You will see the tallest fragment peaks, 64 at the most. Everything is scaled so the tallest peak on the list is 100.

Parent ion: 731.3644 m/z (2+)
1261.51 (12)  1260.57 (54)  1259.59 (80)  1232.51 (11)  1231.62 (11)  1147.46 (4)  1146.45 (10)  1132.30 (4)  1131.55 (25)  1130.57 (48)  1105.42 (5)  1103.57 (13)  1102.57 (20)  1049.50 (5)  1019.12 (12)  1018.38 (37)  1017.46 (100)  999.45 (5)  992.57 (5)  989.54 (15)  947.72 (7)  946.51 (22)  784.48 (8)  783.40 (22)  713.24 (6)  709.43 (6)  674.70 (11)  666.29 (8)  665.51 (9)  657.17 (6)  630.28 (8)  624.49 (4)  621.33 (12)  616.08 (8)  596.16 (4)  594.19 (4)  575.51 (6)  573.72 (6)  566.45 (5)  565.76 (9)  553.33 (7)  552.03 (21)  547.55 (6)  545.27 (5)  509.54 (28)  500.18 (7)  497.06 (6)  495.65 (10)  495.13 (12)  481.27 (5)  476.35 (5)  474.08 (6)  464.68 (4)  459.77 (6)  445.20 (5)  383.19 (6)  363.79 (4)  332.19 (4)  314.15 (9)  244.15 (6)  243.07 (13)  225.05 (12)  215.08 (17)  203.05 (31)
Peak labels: y2 = 203.05 | y3 = 332.19 | y4 = 445.20 | b5 = 553.33 | b7 = 783.40 | b8 = 946.51 | b9 = 1017.46 | b9++ = 509.54 | b10 = 1130.57 | b10++ = 565.76 | b11 = 1259.59 | y3-H2O = 314.15 | b9-H2O = 999.45 | a10 = 1102.57 | a11 = 1231.62 | b7 isotope = 784.48 | b9 isotope = 1018.38 | b10 isotope = 1131.55 | b11 isotope = 1260.57
Peptide call: GPIERDDYALELA
How sure: high
Close rivals: none in contention
Theoretical neutral mass: 1460.7147 Da; Cleavages seen: 6 of 12; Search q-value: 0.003; Organism: Arabidopsis thaliana; Neutral mass: 1460.714 Da; Residues the ladder does not order: G1-R5, L12-A13

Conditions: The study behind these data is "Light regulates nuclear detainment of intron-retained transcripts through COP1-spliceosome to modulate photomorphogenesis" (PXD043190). Source species: Arabidopsis thaliana. Recorded for this sample: genotype: DCS5 overexpression (YFP tag); treatment: immunoprecipitation bait DCS5 (YFP tag). enzyme=trypsin. Fragmentation: HCD; instrument: Orbitrap Fusion. Low-resolution MS/MS; allow 0.5 m/z on fragment masses.